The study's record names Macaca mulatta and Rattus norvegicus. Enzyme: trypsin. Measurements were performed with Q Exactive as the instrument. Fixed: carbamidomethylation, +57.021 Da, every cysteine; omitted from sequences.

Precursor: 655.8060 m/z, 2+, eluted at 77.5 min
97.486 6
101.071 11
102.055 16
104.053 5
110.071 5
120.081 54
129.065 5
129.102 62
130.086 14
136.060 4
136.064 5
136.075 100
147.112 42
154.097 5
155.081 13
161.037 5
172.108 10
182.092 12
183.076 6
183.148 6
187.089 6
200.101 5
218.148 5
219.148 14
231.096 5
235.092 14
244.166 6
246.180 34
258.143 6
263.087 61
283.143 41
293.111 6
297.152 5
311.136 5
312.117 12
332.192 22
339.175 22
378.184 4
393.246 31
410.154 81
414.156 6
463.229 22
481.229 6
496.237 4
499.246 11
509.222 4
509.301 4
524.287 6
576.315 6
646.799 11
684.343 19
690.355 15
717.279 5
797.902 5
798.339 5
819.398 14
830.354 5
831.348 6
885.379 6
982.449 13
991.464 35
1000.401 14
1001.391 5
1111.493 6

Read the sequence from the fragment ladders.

The neutral mass is 1309.597 Da for the 2+ precursor at m/z 655.8060.

The y-ion series, read from the C-terminus, with a start of 19.018 (water plus a proton):
y1 147.112: +128.094 = K
y3 332.192: +185.080 = a gap that could be A + N, or G + Q
y4 463.229: +131.037 = M
y5 576.315: +113.086 = L/I
y6 690.355: +114.040 = N
y7 819.398: +129.043 = E
y8 982.449: +163.051 = Y
y9 1111.493: +129.044 = E
Spacing between the final y ion and MH+: 199.11 = a gap that could be A + Q

Together the steps give [199.11]EYENLM[185.080]K, with each open stretch written as its mass. L = Leu or Ile.

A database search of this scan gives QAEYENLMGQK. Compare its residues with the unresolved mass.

199.11 Da is QA, whose residues add up to 199.096.
185.080 Da is GQ, whose residues add up to 185.080.
Calculated mass 1309.597 Da; observed 1309.597 Da.

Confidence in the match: 99%
Labelled peaks: Imm-Y (136.075); y1-18 (129.102); y1 (147.112); y4 (463.229); y3 (332.192); Imm-E (102.055); y6 (690.355); y1-17 (130.086); y7 (819.398); y8 (982.449); b3-17 (312.117); b2-18 (182.092); a1 (101.071); parent-18^2 (646.799); a2 (172.108); y2-17 (258.143); b2-17 (183.076); b7-17 (831.348); y9 (1111.493); y5 (576.315); b3-18 (311.136); b7-18 (830.354); b2 (200.101); b6-18 (717.279); Imm-M (104.053)